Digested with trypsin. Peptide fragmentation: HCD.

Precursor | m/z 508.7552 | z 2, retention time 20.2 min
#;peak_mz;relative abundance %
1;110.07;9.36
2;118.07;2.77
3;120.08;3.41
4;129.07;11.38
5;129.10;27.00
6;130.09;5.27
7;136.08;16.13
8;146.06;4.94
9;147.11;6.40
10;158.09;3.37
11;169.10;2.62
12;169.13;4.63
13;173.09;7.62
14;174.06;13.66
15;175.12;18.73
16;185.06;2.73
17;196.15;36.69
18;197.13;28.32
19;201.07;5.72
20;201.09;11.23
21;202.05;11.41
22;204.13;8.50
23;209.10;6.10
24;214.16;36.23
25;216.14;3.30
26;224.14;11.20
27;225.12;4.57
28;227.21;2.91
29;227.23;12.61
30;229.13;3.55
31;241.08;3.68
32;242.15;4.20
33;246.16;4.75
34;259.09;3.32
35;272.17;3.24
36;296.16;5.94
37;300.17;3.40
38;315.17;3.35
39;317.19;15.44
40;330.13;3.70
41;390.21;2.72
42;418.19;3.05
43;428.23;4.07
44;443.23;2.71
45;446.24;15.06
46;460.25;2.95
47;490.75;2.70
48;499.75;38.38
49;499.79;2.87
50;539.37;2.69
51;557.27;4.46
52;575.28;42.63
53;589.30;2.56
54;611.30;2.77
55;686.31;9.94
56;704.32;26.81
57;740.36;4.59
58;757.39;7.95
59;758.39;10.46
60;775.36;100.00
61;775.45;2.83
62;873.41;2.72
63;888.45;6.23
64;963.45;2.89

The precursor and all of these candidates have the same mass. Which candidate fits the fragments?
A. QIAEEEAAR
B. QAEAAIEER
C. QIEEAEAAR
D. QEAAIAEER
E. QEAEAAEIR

A, i.e. QIAEEEAAR. Matched b and y ions: 9 for A, 2 for B, 7 for C, 2 for D and 2 for E.

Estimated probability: 99%
Ion assignments: 775.36: y7, 575.28: y5, 499.75: parent-H2O++, 214.16: a2, 704.32: y6, 175.12: y1, 317.19: y3, 446.24: y4, 201.09: internal AE, 224.14: b2-H2O, 686.31: y6-H2O, 173.09: internal AE-CO, 888.45: y8, 296.16: b3-NH3, 246.16: y2, 225.12: b2-NH3, 557.27: y5-H2O, 242.15: b2, 428.23: y4-H2O, 330.13: internal AEE, 241.08: internal EE-H2O, 229.13: y2-NH3, 300.17: y3-NH3, 158.09: y1-NH3, 259.09: internal EE